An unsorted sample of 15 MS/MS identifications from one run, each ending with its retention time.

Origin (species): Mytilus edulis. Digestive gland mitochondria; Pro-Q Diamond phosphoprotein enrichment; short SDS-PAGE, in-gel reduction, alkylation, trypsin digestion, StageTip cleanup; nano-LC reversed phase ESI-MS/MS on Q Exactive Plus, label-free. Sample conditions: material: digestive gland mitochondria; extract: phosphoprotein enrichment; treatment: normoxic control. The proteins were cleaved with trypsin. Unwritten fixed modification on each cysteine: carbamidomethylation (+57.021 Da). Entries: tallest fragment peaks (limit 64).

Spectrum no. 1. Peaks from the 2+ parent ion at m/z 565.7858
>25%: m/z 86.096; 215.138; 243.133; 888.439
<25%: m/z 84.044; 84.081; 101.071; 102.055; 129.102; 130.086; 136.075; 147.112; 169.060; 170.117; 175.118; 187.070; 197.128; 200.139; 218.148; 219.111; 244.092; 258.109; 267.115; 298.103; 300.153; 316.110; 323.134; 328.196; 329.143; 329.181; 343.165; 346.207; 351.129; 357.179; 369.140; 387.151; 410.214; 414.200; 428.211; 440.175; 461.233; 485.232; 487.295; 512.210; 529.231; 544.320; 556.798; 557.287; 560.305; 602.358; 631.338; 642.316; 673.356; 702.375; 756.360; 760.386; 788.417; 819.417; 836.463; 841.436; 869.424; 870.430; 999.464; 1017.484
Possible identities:
1) IEGEAAVDQAK | firm
Peaks accounted for: y1 at 147.112, y2 at 218.148, y3 at 346.207, y4 at 461.233, y5 at 560.305, y6 at 631.338, y7 at 702.375, y9 at 888.439, y10 at 1017.484, b2 at 243.133, b3 at 300.153, y1-H2O at 129.102, y1-NH3 at 130.086, y2-H2O at 200.139, y3-H2O at 328.196, y3-NH3 at 329.181, y9-H2O at 870.430, y10-H2O at 999.464, a2 at 215.138, int(EG-H2O) at 169.060, int(EG) at 187.070, int(DQ) at 244.092, int(GEA) at 258.109, int(EGE-H2O) at 298.103, int(EGE) at 316.110, int(GEAA) at 329.143, int(EGEA) at 387.151, immonium E-H2O at 84.044, immonium K-NH3 at 84.081, immonium L/I at 86.096, immonium Q at 101.071, immonium E at 102.055
Eluted at 35.3 min

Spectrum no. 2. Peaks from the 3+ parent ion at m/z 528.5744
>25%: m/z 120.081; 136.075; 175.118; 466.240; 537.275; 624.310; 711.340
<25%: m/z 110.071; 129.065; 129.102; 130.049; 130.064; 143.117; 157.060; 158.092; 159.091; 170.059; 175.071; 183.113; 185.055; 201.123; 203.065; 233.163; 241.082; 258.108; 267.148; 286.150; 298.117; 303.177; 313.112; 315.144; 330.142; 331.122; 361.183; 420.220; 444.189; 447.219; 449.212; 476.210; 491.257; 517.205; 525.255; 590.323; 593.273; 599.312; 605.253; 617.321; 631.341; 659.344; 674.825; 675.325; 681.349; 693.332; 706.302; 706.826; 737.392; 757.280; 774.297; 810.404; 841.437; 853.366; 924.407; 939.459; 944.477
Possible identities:
1) DSQWQEVSSAYGAR | firm
Peaks accounted for: y1 at 175.118, y3 at 303.177, y4 at 466.240, y5 at 537.275, y6 at 624.310, y7 at 711.340, y8 at 810.404, y9 at 939.459, b2 at 203.065, b3 at 331.122, b4 at 517.205, b6 at 774.297, y1-NH3 at 158.092, y3-NH3 at 286.150, y4-NH3 at 449.212, y7-H2O at 693.332, y10-H2O(2+) at 525.255, b2-H2O at 185.055, b3-H2O at 313.112, b6-NH3 at 757.280, a2 at 175.071, int(GA) at 129.065, int(QE) at 258.108, int(QW) at 315.144, int(WQE) at 444.189, immonium Y at 136.075, immonium W at 159.091
Eluted at 83.8 min

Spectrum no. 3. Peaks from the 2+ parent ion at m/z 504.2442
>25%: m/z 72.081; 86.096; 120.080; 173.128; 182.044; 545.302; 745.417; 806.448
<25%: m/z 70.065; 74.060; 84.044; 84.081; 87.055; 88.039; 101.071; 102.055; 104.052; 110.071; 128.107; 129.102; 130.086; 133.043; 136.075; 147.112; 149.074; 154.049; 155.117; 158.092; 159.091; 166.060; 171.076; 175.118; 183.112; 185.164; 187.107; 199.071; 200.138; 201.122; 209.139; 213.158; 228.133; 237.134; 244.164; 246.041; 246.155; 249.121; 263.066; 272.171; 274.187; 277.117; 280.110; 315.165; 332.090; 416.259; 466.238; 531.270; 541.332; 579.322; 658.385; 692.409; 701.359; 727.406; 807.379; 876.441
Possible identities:
1) DM[Oxidation]SIEGLAR | firm
Peaks accounted for: y1 at 175.118, y2 at 246.155, y4 at 416.259, y5 at 545.302, y6 at 658.385, y7 at 745.417, b2 at 263.066, y1-NH3 at 158.092, y7-H2O at 727.406, b2-CH4SO at 199.071, b3-H2O at 332.090, a1 at 88.039, immonium E-H2O at 84.044, immonium L/I at 86.096, immonium E at 102.055, immonium M at 104.052
Eluted at 60.3 min

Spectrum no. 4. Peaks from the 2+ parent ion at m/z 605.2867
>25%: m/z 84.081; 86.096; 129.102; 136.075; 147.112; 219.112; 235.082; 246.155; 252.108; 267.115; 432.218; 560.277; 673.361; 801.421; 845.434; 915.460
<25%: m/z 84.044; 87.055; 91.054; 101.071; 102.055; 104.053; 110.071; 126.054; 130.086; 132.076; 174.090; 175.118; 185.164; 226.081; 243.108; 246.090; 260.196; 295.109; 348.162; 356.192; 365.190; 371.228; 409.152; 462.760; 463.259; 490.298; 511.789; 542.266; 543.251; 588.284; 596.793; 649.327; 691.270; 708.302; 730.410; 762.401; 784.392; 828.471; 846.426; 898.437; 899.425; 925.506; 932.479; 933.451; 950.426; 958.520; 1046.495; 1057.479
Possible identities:
1) YMNQLQGEAR | firm
Peaks accounted for: y1 at 175.118, y2 at 246.155, y4 at 432.218, y5 at 560.277, y6 at 673.361, y7 at 801.421, y8 at 915.460, y9 at 1046.495, b2 at 295.109, b3 at 409.152, y5-H2O at 542.266, y5-NH3 at 543.251, y7-NH3 at 784.392, y8-NH3 at 898.437, a2 at 267.115, int(NQ) at 243.108, int(MN) at 246.090, int(NQL) at 356.192, immonium E-H2O at 84.044, immonium L/I at 86.096, immonium N at 87.055, immonium Q at 101.071, immonium E at 102.055, immonium M at 104.053, immonium Y at 136.075
Probably mixed in: NHIDGNGIEIK, charge 2, m/z 605.31; its peaks: y1 at 147.112, b2 at 252.108, y2 at 260.196, b3 at 365.190, b7 at 708.302, y7 at 730.410, y8 at 845.434, b9 at 950.426, y9 at 958.520
Eluted at 41.4 min

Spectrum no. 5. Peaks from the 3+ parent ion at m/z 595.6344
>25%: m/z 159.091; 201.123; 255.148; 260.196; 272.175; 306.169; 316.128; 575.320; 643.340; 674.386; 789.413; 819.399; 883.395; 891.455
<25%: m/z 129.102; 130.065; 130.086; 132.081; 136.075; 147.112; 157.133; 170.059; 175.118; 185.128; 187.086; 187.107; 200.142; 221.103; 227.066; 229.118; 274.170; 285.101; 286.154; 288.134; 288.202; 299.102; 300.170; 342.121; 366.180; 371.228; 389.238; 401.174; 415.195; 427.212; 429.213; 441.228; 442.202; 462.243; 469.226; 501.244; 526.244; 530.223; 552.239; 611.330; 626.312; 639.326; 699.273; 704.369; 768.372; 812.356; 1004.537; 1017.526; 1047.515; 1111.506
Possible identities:
1) ALM[Oxidation]HGIEDIDVWELK | firm
Peaks accounted for: y1 at 147.112, y2 at 260.196, y3 at 389.238, y4 at 575.320, y5 at 674.386, y6 at 789.413, y8 at 1017.526, b2 at 185.128, b4 at 469.226, b5 at 526.244, b6 at 639.326, b7 at 768.372, b8 at 883.395, b8(2+) at 442.202, b10 at 1111.506, y1-H2O at 129.102, y1-NH3 at 130.086, y3-H2O at 371.228, b5-CH4SO at 462.243, b7-CH4SO at 704.369, b8-CH4SO at 819.399, b10-CH4SO at 1047.515, a2 at 157.133, a4 at 441.228, a6 at 611.330, int(DI-CO) at 201.123, int(DI) at 229.118, int(M[Oxidation]H) at 285.101, int(VW) at 286.154, int(WE-CO) at 288.134, int(WE) at 316.128, int(M[Oxidation]HG) at 342.121, int(VWE) at 415.195, int(WEL) at 429.213, int(DVWE) at 530.223, immonium W at 159.091
Eluted at 106.7 min

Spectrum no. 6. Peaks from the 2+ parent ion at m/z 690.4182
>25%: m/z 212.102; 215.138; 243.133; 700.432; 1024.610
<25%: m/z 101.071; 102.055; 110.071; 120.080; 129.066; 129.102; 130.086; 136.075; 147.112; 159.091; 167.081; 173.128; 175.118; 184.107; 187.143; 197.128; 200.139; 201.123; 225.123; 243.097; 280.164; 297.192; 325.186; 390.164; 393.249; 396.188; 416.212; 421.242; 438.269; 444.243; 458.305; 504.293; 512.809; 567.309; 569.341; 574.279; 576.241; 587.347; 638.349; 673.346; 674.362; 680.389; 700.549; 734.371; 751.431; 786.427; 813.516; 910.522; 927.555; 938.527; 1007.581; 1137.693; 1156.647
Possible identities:
1) EIIPNILEAIVR | firm
Peaks accounted for: y1 at 175.118, y4 at 458.305, y5 at 587.347, y6 at 700.432, y7 at 813.516, y8 at 927.555, y9 at 1024.610, y9(2+) at 512.809, y10 at 1137.693, b2 at 243.133, b5 at 567.309, b6 at 680.389, y5-H2O at 569.341, y8-NH3 at 910.522, y9-NH3 at 1007.581, y9-NH3(2+) at 504.293, b2-H2O at 225.123, a1 at 102.055, a2 at 215.138, int(PN-CO) at 184.107, int(PN) at 212.102, int(IPN) at 325.186, int(IIPN) at 438.269, int(PNILEA) at 638.349
Eluted at 146.3 min

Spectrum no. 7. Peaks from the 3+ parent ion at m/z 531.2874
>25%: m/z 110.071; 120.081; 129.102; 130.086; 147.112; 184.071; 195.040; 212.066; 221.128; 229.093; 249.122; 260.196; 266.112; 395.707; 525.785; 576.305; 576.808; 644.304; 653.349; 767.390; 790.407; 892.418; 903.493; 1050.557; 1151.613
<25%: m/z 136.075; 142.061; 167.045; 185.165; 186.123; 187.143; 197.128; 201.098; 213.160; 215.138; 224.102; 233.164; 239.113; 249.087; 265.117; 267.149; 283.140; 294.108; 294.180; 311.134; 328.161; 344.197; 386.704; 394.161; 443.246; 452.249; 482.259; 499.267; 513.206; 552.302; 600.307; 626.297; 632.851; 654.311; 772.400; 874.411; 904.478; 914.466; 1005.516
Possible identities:
1) NNVLTFIHTYEIK | firm
Peaks accounted for: y1 at 147.112, y2 at 260.196, y4 at 552.302, y5 at 653.349, y6 at 790.407, y6(2+) at 395.707, y7 at 903.493, y7(2+) at 452.249, y8 at 1050.557, y8(2+) at 525.785, y9 at 1151.613, y9(2+) at 576.305, y10(2+) at 632.851, b2 at 229.093, b3 at 328.161, y1-H2O at 129.102, y1-NH3 at 130.086, y6-H2O at 772.400, y6-H2O(2+) at 386.704, y7-H2O(2+) at 443.246, b2-NH3 at 212.066, b3-NH3 at 311.134, a2 at 201.098, int(VL-CO) at 185.165, int(LT-CO) at 187.143, int(LT-H2O) at 197.128, int(VL) at 213.160, int(LT) at 215.138, int(TF-CO) at 221.128, int(HT) at 239.113, int(TF) at 249.122, int(TY) at 265.117, int(TYE) at 394.161, int(TFIH) at 499.267, immonium H at 110.071, immonium F at 120.081, immonium Y at 136.075, y9(2+) M+1 at 576.808
Eluted at 98.1 min

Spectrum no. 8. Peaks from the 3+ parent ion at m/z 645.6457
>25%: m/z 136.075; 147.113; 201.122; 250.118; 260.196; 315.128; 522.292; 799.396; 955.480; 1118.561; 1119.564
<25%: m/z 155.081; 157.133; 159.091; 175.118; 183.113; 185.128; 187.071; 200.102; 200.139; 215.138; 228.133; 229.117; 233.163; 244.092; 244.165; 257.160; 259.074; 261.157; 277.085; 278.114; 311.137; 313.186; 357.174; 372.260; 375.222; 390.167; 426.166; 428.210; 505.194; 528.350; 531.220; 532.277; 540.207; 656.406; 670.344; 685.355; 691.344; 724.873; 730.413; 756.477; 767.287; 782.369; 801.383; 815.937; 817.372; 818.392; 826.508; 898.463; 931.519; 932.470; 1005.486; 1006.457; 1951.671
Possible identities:
1) IAQDLEM[Oxidation]YGVNYFDIK | firm
Peaks accounted for: y1 at 147.113, y2 at 260.196, y3 at 375.222, y4 at 522.292, y5 at 685.355, y6 at 799.396, y7 at 898.463, y8 at 955.480, y9 at 1118.561, b2 at 185.128, b3 at 313.186, b4 at 428.210, b6 at 670.344, b7 at 817.372, y6-NH3 at 782.369, a2 at 157.133, int(AQ) at 200.102, int(DL-CO) at 201.122, int(DL) at 229.117, int(QD) at 244.092, int(NY-CO) at 250.118, int(EM[Oxidation]-H2O) at 259.074, int(EM[Oxidation]) at 277.085, int(NY) at 278.114, int(YF) at 311.137, int(AQD) at 315.128, int(QDL) at 357.174, int(LEM[Oxidation]) at 390.167, int(YFD) at 426.166, int(DLEM[Oxidation]) at 505.194, int(NYFD) at 540.207, immonium Y at 136.075, y9 M+1 at 1119.564
Eluted at 118.1 min

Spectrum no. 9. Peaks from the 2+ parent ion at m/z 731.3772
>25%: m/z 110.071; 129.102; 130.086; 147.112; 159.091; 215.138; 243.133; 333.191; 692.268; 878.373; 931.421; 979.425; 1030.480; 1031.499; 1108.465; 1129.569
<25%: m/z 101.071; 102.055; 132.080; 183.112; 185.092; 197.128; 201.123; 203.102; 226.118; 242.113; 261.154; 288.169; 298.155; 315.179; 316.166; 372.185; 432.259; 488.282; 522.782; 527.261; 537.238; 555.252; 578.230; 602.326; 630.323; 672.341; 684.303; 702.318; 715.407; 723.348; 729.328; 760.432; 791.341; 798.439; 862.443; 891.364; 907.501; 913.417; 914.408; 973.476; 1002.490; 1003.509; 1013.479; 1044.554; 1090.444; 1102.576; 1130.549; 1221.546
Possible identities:
1) TTGTGHFTQVVWK | firm
Peaks accounted for: y1 at 147.112, y2 at 333.191, y3 at 432.259, y6 at 760.432, y7 at 907.501, y8 at 1044.554, y8(2+) at 522.782, y11(2+) at 630.323, b2 at 203.102, b6 at 555.252, b7 at 702.318, b9 at 931.421, b11 at 1129.569, y1-H2O at 129.102, y1-NH3 at 130.086, y2-H2O at 315.179, y2-NH3 at 316.166, y12-NH3(2+) at 672.341, b2-H2O at 185.092, b3-H2O at 242.113, b6-H2O at 537.238, b7-H2O at 684.303, b9-H2O at 913.417, immonium Q at 101.071, immonium H at 110.071, immonium W at 159.091
Eluted at 57.6 min

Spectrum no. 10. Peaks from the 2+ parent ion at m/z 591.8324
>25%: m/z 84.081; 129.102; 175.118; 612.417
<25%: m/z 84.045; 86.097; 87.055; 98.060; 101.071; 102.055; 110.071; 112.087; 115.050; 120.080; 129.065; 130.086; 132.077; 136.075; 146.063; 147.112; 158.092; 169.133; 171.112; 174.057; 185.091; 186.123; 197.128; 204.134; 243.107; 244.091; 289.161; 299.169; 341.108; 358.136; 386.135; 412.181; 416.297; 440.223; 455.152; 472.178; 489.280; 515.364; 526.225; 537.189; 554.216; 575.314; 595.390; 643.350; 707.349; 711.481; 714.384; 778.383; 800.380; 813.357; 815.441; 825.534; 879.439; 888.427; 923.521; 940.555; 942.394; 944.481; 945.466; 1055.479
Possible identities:
1) GGQDNVPVLKR | firm
Peaks accounted for: y1 at 175.118, y3 at 416.297, y4 at 515.364, y5 at 612.417, y6 at 711.481, y7 at 825.534, y8 at 940.555, b2 at 115.050, b3 at 243.107, b4 at 358.136, b5 at 472.178, y1-NH3 at 158.092, y5-NH3 at 595.390, y8-NH3 at 923.521, b4-NH3 at 341.108, b5-NH3 at 455.152, b6-NH3 at 554.216, a2 at 87.055, int(VP-CO) at 169.133, int(VP) at 197.128, int(QD) at 244.091, immonium Q-NH3 at 84.045, immonium K-NH3 at 84.081, immonium L/I at 86.097, immonium Q at 101.071, immonium R-NH3 at 112.087
Eluted at 34.8 min

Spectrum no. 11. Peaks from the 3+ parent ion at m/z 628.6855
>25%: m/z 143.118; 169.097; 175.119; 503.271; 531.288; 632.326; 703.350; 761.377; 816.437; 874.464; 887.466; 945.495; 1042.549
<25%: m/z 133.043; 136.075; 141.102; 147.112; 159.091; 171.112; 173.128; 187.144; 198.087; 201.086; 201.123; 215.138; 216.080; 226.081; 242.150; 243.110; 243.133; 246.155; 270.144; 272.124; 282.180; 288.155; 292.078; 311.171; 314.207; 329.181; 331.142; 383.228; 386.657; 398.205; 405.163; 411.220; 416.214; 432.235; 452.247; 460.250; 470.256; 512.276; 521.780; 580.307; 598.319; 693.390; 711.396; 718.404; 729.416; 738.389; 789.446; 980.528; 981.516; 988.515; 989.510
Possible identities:
1) ISSIQSIIPALETANQAK | firm
Peaks accounted for: y1 at 147.112, y4 at 460.250, y5 at 531.288, y7 at 761.377, y8 at 874.464, y9 at 945.495, y10 at 1042.549, y10(2+) at 521.780, b2 at 201.123, b3 at 288.155, b7 at 729.416, y3-NH3 at 329.181, b3-H2O at 270.144, b4-H2O at 383.228, b5-NH3 at 512.276, b6-H2O at 598.319, b7-H2O at 711.396, a2 at 173.128, int(IPA) at 282.180, int(SII) at 314.207, int(PALE) at 411.220, int(SSIQ) at 416.214
Eluted at 112.5 min

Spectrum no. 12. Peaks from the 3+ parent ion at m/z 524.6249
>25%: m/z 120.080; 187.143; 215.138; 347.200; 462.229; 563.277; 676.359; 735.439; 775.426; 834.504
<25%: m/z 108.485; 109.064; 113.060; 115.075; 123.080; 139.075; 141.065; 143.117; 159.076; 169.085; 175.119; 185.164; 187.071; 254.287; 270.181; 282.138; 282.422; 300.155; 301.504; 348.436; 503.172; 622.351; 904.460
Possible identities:
1) GELVGIVEVLTDTAR | firm
Peaks accounted for: y1 at 175.119, y3 at 347.200, y4 at 462.229, y5 at 563.277, y5(2+) at 282.138, y6 at 676.359, y7 at 775.426, y8 at 904.460, b2 at 187.071, b3 at 300.155, a2 at 159.076, int(LT-CO) at 187.143, int(LT) at 215.138, int(LVG) at 270.181
Eluted at 142.1 min

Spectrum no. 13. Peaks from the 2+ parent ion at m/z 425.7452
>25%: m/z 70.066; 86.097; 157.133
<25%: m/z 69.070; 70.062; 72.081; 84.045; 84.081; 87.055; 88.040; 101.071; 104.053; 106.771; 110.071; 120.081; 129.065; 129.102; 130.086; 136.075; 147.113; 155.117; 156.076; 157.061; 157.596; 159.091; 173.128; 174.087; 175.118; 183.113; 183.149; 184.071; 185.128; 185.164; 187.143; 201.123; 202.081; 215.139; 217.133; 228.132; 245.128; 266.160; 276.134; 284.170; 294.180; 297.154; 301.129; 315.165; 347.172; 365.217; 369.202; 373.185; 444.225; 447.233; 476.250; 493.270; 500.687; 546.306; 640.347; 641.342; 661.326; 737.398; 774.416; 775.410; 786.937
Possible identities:
1) LPFQAFK | firm
Peaks accounted for: y1 at 147.113, y2 at 294.180, y3 at 365.217, y4 at 493.270, y5 at 640.347, y6 at 737.398, y6(2+) at 369.202, y1-H2O at 129.102, y1-NH3 at 130.086, y4-NH3 at 476.250, a2 at 183.149, int(PF-CO) at 217.133, int(PF) at 245.128, int(FQ) at 276.134, int(FQA) at 347.172, int(PFQ) at 373.185, int(PFQA) at 444.225, immonium P at 70.066, immonium Q-NH3 at 84.045, immonium K-NH3 at 84.081, immonium L/I at 86.097, immonium Q at 101.071, immonium F at 120.081
Eluted at 74.2 min

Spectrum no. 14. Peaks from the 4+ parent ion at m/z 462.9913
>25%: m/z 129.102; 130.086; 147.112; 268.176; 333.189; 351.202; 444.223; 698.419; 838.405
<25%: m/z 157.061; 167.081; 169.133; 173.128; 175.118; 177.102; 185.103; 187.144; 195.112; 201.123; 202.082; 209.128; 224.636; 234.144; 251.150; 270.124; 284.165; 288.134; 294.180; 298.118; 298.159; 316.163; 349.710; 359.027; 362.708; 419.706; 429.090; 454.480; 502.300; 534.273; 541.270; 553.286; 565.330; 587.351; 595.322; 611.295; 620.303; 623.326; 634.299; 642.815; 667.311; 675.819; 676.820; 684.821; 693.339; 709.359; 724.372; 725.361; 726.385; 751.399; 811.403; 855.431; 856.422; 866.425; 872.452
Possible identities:
1) KRPTENEKDGETIGFK | firm
Peaks accounted for: y1 at 147.112, y2 at 294.180, y3 at 351.202, y5 at 565.330, y7 at 751.399, y8 at 866.425, b6 at 726.385, b7 at 855.431, b11(2+) at 642.815, b12(2+) at 693.339, y1-H2O at 129.102, y1-NH3 at 130.086, y3-H2O at 333.189, y10-H2O(2+) at 553.286, b2-NH3 at 268.176, b5-NH3 at 595.322, b5-NH3(2+) at 298.159, b6-NH3 at 709.359, b7-NH3 at 838.405, b7-NH3(2+) at 419.706, b9-NH3(2+) at 541.270, b11-NH3(2+) at 634.299, b12-NH3(2+) at 684.821
Eluted at 24.0 min

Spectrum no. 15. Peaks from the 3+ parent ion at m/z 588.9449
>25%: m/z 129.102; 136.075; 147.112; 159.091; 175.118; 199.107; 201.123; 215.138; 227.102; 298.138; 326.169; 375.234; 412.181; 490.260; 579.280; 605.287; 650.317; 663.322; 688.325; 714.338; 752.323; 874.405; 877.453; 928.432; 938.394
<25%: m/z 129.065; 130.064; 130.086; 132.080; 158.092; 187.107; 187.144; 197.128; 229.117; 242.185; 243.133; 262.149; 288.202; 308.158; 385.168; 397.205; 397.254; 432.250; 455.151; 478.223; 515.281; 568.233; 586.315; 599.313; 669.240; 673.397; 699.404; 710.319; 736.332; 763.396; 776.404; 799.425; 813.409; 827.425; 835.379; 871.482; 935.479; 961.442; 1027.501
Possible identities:
1) KIPEANSSWM[Oxidation]DDSIR | firm
Peaks accounted for: y1 at 175.118, y2 at 288.202, y3 at 375.234, y4 at 490.260, y5 at 605.287, y6 at 752.323, y7 at 938.394, b2 at 242.185, b8 at 827.425, y1-NH3 at 158.092, y6-CH4SO at 688.325, y7-CH4SO at 874.405, a8 at 799.425, int(PEA) at 298.138, int(PEAN) at 412.181, immonium W at 159.091
Eluted at 62.1 min